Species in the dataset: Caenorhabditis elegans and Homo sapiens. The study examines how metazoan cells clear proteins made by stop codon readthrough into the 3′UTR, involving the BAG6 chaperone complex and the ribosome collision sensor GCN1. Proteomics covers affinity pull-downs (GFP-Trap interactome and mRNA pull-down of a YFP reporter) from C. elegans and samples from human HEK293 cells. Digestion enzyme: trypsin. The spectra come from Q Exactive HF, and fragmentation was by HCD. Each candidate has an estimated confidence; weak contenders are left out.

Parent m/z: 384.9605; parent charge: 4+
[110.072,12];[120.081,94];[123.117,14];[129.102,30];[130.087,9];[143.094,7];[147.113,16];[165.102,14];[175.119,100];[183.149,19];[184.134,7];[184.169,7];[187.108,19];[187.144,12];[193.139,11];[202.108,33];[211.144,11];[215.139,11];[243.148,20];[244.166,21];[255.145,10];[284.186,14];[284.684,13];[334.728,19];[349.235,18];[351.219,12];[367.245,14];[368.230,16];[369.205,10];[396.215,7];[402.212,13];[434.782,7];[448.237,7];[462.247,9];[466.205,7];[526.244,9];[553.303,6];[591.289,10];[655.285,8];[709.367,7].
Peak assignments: 110.072 -> imm H, 120.081 -> imm F, 129.102 -> y1-H2O, 130.087 -> y1-NH3, 147.113 -> y1, 244.166 -> y2, 369.205 -> y10 3+, 448.237 -> y8 2+, 553.303 -> y10 2+, 709.367 -> y7
Candidates:
#1 FQGVPLK(+58.01)GEAHAPK	tentative
Measured neutral mass: 1535.813 Da